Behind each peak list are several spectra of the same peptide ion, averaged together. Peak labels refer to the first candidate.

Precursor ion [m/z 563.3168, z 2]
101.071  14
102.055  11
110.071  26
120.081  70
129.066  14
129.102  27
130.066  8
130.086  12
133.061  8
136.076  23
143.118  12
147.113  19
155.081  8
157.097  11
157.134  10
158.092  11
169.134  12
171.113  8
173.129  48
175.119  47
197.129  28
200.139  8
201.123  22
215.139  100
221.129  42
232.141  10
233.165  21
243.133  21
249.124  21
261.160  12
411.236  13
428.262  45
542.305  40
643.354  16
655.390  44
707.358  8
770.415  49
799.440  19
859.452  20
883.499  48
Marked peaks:
- y1 +R, 175.119
- y2 +G, 232.141
- y4 +PV, 428.262
- y5 +N, 542.305
- y6 +I, 655.390
- y7 +D, 770.415
- y8 +L, 883.499
- b2 +EI, 243.133
- y1-NH3, 158.092
- y4-NH3, 411.236
- a1, 102.055
- a2, 215.139
- internal-VG-CO, 129.102
- internal-VG, 157.097
- internal-PV-CO, 169.134
- internal-PV, 197.129
First choice: EILDINPVGR
Estimated probability: 99%
Modified residues: none | Molecular formula: C49H84N14O16 | Calculated monoisotopic mass: 1124.6190 Da | Explained intensity: 52% | Cleavages seen: 7 of 9 | Taxon: Escherichia coli | Residues whose order the peaks leave open: E1-I2, P7-V8

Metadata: Sampled organism(s): Escherichia coli. The spectra were recorded with HCD fragmentation.